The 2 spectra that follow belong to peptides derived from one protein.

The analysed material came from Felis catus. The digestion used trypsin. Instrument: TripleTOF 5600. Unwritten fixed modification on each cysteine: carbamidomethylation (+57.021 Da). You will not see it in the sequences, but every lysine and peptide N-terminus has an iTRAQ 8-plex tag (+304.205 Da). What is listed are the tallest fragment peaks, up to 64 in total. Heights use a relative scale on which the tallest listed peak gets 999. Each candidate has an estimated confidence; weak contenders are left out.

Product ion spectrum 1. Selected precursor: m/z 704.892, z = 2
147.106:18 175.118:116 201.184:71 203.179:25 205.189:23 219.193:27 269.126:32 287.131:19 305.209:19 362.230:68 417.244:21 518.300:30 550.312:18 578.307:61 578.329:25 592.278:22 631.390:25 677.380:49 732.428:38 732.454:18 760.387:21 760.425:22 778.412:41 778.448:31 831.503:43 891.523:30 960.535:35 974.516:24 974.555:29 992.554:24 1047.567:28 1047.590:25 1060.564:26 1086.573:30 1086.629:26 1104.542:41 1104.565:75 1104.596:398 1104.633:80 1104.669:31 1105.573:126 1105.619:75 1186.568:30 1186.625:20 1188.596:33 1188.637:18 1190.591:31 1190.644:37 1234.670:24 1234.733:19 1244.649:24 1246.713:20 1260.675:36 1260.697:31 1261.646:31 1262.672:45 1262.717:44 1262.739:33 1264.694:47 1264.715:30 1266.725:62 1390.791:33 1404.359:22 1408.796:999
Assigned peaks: 175.118 = y1 +R, 417.244 = y3 +IE, 518.300 = y4 +T, 732.428 = y6 +TI, 831.503 = y7 +V, 960.535 = y8 +E, 1047.567 = y9 +S, 362.230 = b1 +G, 578.307 = b3 +SE, 677.380 = b4 +V, 778.412 = b5 +T, 891.523 = b6 +I, 992.554 = b7 +T, 1105.619 = b8 +I, 1234.670 = b9 +E, 287.131 = y2-NH3, 760.425 = b5-H2O, 974.555 = b7-H2O, 550.312 = a3, 1408.796 = precursor
Proposed peptides:
1. GSEVTITIER: probable, 90%

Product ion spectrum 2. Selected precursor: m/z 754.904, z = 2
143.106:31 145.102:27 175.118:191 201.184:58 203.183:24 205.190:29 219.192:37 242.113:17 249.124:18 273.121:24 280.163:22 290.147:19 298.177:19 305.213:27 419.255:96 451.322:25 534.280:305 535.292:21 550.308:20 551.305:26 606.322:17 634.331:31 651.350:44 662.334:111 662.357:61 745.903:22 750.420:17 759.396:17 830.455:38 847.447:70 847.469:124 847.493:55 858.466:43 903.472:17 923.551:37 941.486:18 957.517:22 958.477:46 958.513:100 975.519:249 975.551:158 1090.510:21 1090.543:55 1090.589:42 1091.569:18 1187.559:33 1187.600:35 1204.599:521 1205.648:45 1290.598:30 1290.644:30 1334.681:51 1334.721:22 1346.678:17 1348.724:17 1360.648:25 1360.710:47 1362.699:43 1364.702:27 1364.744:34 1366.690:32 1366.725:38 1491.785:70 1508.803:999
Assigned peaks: 175.118 = y1 +R, 290.147 = y2 +D, 550.308 = y4 +FL, 651.350 = y5 +T, 750.420 = y6 +V, 847.469 = y7 +P, 975.519 = y8 +Q, 1090.543 = y9 +D, 419.255 = b1 +N, 534.280 = b2 +D, 662.334 = b3 +Q, 759.396 = b4 +P, 858.466 = b5 +V, 1334.681 = b9, 273.121 = y2-NH3, 634.331 = y5-NH3, 830.455 = y7-NH3, 957.517 = y8-H2O, 958.513 = y8-NH3, 941.486 = b6-H2O, 745.903 = precursor-H2O++, 1508.803 = precursor, 280.163 = internal-PVT-H2O, 298.177 = internal-PVT, 305.213 = intact tag
Proposed peptides:
1. NDQPVTFLDR: confident, 99%

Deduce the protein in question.
Myomesin 3 (MYOM3, A0ABI7YN94).

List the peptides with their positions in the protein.
NDQPVTFLDR (1374-1383), GSEVTITIER (1390-1399).

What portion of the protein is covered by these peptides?
Sequence coverage is 1% (20 of 1450 residues).